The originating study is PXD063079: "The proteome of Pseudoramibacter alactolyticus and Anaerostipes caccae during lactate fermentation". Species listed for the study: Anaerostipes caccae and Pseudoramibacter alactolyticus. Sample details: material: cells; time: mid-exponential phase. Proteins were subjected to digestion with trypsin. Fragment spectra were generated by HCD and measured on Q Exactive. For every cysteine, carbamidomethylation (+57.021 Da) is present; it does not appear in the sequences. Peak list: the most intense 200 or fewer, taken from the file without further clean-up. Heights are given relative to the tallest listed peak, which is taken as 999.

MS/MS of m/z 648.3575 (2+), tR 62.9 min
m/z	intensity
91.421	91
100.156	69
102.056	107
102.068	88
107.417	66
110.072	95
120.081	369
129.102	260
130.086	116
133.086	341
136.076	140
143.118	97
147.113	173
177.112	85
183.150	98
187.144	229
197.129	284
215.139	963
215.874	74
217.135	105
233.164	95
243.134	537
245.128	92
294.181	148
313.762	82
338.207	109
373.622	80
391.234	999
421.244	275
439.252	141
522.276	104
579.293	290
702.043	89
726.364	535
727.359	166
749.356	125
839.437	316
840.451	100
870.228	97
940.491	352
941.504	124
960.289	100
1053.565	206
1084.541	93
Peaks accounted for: 147.113 = y1 | 294.181 = y2 | 391.234 = y3 | 522.276 = y4 | 579.293 = y5 | 726.364 = y6 | 940.491 = y8 | 243.134 = b2 | 129.102 = y1-H2O | 130.086 = y1-NH3 | 338.207 = b3-H2O | 439.252 = b4-H2O | 102.056 = a1 | 215.139 = a2 | 217.135 = int. PF-CO | 245.128 = int. PF | 120.081 = F immonium
Assignment: ELLTLFGMPFK (confidence 0.99)
Mods: none
Theoretical neutral mass: 1294.6995 Da
Mass error: +0.7 ppm
Matched intensity: 59%
Bonds covered: 8 of 10
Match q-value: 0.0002
Protein match: Large ribosomal subunit protein uL5 (rplE, B0MGU9)
Protein positions: 156-166
Organism: Anaerostipes caccae
Stretches of unproven order: E1-L2, T4-L5